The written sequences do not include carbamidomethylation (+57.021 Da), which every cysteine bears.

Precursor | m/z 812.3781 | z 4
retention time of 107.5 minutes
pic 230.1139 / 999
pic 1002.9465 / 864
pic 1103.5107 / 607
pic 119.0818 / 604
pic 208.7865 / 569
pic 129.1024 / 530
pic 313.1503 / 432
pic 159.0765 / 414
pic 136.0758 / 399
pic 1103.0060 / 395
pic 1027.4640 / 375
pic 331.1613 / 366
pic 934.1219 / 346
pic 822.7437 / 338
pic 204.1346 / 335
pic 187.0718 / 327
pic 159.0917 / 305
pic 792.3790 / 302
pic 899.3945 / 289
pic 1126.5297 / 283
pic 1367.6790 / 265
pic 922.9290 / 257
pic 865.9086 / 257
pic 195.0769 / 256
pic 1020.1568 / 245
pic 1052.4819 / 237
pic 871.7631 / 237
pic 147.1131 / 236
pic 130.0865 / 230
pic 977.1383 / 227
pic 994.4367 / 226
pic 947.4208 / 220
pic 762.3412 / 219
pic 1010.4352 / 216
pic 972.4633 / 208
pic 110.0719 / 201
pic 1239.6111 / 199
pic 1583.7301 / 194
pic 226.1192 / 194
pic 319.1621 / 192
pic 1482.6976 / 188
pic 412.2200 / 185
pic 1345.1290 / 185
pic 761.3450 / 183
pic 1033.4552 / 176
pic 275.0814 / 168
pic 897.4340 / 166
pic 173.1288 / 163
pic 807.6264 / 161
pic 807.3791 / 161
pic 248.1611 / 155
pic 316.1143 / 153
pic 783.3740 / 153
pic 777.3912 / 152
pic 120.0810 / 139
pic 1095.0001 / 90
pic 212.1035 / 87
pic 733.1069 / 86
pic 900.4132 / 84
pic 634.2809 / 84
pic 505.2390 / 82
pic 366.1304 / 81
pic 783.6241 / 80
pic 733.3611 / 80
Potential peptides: {"(ac)-NTADGRRTQTVCNFTDGALVQHQEWDGK": 0.99}
Monoisotopic mass: 3245.4908 Da; Explained intensity: 63%; Bond coverage: 18 of 27
Explained peaks: [(230.11, "a2"), (1002.95, "y17++"), (1103.51, "y19++ isotope"), (129.10, "y1-H2O"), (313.15, "int TQT-H2O"), (159.08, "int AD-CO"), (1103.01, "y19++"), (1027.46, "y8"), (331.16, "int TQT"), (204.13, "y2"), (187.07, "int AD"), (159.09, "immonium W"), (792.38, "y14++"), (899.39, "y7"), (1126.53, "y9"), (1367.68, "y12"), (922.93, "y16++"), (865.91, "y15++"), (1052.48, "y18++"), (147.11, "y1"), (130.09, "y1-NH3"), (994.44, "y17-NH3++"), (762.34, "y6"), (1010.44, "y8-NH3"), (110.07, "immonium H"), (1239.61, "y10"), (1583.73, "y14"), (319.16, "y3"), (1482.70, "y13"), (275.08, "int CN"), (783.37, "b21+++"), (120.08, "immonium F"), (634.28, "y5"), (505.24, "y4")]

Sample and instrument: The analysed material came from Homo sapiens. Recorded for this sample: material: stimulated saliva; extract: LysC and trypsin digest; method: nano-LC C18 reversed phase, Q Exactive HF, top12 DDA HCD. Spectra were acquired by HCD fragmentation.